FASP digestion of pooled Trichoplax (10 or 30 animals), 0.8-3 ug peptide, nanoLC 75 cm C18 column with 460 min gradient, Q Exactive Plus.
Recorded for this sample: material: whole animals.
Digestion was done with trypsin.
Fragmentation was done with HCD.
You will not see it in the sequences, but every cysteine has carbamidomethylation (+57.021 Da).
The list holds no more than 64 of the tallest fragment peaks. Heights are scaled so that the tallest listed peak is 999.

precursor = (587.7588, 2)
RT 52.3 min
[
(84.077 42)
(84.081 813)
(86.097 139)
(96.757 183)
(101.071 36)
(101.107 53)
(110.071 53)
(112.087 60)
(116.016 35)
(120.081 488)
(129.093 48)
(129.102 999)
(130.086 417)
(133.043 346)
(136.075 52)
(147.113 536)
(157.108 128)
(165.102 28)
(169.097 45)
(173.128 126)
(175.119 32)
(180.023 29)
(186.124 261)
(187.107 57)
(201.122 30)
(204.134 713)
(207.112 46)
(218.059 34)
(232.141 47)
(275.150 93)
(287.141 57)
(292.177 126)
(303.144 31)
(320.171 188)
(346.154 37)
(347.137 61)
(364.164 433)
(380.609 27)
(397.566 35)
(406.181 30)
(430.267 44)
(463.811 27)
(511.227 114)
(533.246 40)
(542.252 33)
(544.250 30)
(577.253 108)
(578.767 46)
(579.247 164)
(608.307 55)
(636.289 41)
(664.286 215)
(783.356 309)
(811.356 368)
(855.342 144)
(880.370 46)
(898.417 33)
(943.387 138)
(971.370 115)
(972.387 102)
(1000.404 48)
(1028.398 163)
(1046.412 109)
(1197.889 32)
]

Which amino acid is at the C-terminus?
Lysine, symbol K.

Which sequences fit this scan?
RYPCSFCGK
Assignment confidence: 99%

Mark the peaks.
84.08 (immonium K-NH3), 101.11 (immonium K), 112.09 (immonium R-NH3), 120.08 (immonium F), 129.10 (y1-H2O), 130.09 (y1-NH3), 133.04 (immonium C(cam)), 136.08 (immonium Y), 147.11 (y1), 186.12 (y2-H2O), 187.11 (y2-NH3), 204.13 (y2), 218.06 (internal CG), 292.18 (a2), 303.14 (b2-NH3), 320.17 (b2), 346.15 (y3-H2O), 347.14 (y3-NH3), 364.16 (y3), 406.18 (b6++), 511.23 (y4), 577.25 (b4), 579.25 (prec-NH3++), 636.29 (a5), 664.29 (b5), 783.36 (a6), 811.36 (b6), 855.34 (y7), 943.39 (a7), 971.37 (b7), 1000.40 (y8-H2O), 1028.40 (b8)

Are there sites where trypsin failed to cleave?
Cleavage did not occur after R1; the total is 1.

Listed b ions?
b2, b4, b5, b6, b7 and b8.

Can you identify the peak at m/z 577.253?
m/z 577.253, ion b4, the first 4 residues (RYPC), charge 1+.

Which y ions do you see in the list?
y1, y2, y3, y4 and y7.